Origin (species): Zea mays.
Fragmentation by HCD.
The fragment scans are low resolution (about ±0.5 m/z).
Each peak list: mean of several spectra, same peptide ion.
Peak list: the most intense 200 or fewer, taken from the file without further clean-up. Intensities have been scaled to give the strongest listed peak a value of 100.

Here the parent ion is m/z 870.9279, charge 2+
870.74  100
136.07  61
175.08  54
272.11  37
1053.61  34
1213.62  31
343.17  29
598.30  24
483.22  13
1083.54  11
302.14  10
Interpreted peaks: y_1 +R = 175.08, y_9++ = 483.22, b_3 +EAA = 272.11, b_4 +A = 343.17, b_10 = 1083.54, y_11-H2O++ or y_11-NH3++ = 598.30
Putative peptide: EAAAWC[Carbamidomethyl]SLHGLVVGDR
Match confidence: strong
Modified residues: carbamidomethylation on C6
Formula: C75H117N23O23S
Share of listed intensity explained: 42%